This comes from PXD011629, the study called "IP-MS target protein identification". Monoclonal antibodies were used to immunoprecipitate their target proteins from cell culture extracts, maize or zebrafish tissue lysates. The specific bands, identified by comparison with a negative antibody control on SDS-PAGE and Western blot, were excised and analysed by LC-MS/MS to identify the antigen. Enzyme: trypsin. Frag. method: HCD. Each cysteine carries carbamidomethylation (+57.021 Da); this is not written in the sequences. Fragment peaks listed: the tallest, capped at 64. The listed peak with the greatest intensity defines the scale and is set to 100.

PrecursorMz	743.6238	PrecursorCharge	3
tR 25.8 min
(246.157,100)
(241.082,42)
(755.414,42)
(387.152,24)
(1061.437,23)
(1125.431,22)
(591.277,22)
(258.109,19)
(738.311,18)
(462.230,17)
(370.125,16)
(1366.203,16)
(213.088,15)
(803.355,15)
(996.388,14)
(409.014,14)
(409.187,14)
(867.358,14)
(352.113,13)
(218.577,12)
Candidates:
#1 QEEMNSQQEEEEM(+15.99)ETDAR (99%)
Modifications: oxidation on M13 | Bond coverage: 9 of 17 | From protein: Splicing factor 3B subunit 2 (SF3B2, Q13435) | Species: Homo sapiens
Peaks accounted for:
b2-NH3	241.082
y2	246.157
b2	258.109
b3-NH3	370.125
b3	387.152
y4	462.230
y5	591.277
y6	738.311
y7-CH4SO	803.355
y7	867.358
y8	996.388
y9-CH4SO	1061.437
y9	1125.431